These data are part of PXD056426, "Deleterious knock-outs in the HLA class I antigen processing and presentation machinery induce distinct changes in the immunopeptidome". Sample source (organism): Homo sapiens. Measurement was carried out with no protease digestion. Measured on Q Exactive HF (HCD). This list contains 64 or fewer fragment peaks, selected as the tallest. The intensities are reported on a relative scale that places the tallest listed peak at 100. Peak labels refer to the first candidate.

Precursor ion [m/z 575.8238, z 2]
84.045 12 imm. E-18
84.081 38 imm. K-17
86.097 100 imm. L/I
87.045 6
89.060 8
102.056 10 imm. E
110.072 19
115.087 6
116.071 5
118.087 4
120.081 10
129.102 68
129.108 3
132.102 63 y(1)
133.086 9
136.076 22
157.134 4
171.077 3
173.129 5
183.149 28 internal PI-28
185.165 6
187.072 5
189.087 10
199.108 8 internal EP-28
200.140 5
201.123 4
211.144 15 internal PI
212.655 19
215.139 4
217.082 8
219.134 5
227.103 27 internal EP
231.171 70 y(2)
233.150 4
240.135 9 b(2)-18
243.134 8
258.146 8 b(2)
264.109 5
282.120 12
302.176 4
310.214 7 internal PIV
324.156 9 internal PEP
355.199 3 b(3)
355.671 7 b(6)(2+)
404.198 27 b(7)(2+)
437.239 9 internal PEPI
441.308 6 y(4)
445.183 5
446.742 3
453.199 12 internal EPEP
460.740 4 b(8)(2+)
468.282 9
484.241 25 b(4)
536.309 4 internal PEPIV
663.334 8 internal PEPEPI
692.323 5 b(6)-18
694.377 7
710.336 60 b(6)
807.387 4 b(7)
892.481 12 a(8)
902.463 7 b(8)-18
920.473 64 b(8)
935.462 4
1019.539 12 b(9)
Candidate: KEPEPEPIVL
Conf.: 0.99
Runners-up: none in contention
Elemental formula: C53H87N11O17
Matched intensity: 69%
Protein's organism: Homo sapiens
Measured neutral mass: 1149.633 Da
Residues the ladder does not order: K1-E2, P5-E6